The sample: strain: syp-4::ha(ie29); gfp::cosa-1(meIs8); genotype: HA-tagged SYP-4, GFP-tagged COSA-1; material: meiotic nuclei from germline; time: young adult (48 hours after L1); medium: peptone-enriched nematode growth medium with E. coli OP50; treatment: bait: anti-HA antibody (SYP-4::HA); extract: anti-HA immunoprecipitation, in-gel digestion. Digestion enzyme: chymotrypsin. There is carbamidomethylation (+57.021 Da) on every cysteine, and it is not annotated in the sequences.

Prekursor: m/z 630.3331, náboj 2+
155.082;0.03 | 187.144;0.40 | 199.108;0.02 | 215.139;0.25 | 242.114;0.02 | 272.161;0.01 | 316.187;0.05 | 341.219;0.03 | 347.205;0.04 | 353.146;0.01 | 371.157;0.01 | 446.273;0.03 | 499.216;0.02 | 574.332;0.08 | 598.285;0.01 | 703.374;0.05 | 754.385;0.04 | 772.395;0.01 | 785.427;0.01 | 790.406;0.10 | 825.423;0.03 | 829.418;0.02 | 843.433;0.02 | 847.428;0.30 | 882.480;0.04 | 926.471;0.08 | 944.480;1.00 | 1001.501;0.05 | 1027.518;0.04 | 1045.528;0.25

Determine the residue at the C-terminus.
T, threonine.

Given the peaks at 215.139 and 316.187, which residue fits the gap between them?
A gap of 101.048 fits threonine (T), residue mass 101.048.

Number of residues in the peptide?
It has 12 residues.

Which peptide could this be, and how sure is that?
TITPGSEQVRAT
Assignment confidence: secure, 99%

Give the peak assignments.
347.21: y_3, 446.27: y_4, 574.33: y_5, 703.37: y_6, 790.41: y_7, 847.43: y_8, 944.48: y_9, 1045.53: y_10, 215.14: b_2, 316.19: b_3, 772.40: y_7-H2O, 829.42: y_8-H2O, 926.47: y_9-H2O, 1027.52: y_10-H2O, 187.14: a_2, 155.08: int PG, 199.11: int TP, 242.11: int PGS, 371.16: int PGSE, 499.22: int PGSEQ, 598.29: int PGSEQV

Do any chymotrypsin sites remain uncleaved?
None.

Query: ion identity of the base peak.
Peak m/z 944.480 -> y_9: the last 9 residues (PGSEQVRAT), charge 1+.

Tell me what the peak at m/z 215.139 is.
The ion observed at m/z 215.139 is b_2. It represents the first 2 residues (TI), charge 1+.

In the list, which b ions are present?
b2 and b3.